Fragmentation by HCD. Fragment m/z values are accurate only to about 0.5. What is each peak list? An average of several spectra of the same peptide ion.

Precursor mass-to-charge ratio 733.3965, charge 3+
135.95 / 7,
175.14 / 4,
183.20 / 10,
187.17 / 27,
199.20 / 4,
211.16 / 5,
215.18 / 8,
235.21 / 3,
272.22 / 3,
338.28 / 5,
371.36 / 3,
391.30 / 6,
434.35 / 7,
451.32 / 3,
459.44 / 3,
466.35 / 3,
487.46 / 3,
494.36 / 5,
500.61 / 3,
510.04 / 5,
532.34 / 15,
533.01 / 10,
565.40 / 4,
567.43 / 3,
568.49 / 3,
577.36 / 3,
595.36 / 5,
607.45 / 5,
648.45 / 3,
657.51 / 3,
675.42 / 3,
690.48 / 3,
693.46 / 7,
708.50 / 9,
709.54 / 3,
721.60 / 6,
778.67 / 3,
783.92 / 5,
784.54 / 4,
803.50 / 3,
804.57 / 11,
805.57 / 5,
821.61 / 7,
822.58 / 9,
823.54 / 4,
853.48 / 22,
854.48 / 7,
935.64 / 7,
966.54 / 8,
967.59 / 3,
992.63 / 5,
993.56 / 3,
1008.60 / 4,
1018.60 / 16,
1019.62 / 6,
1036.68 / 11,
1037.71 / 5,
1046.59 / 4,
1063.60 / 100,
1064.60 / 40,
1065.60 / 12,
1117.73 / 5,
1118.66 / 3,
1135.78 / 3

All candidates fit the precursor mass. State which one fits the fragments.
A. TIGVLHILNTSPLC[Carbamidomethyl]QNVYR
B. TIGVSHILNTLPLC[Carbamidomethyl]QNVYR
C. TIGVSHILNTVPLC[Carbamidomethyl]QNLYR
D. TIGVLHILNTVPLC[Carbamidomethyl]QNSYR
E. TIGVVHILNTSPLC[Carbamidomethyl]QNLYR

Option: C; peptide: TIGVSHILNTVPLC[Carbamidomethyl]QNLYR.

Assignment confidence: very strong
Labelled peaks:
y1 175.14
a2 187.17
b2 215.18
b3 272.22
y2 338.28
b4 371.36
y3-NH3 434.35
y3 451.32
y8++ 532.34
y4 565.40
a6 567.43
b6-H2O 577.36
b6 595.36
y5-H2O 675.42
b7-H2O 690.48
y5 693.46
b7 708.50
b7 iso1 709.54
b8-NH3 804.57
b8-NH3 iso1 805.57
b8 821.61
y6 853.48
y6 iso1 854.48
b9 935.64
y7 966.54
y7 iso1 967.59
y17++ 992.63
b10-H2O 1018.60
b10 1036.68
b10 iso1 1037.71
y8-NH3 1046.59
y8 1063.60
y8 iso1 1064.60
b11-H2O 1117.73
b11 1135.78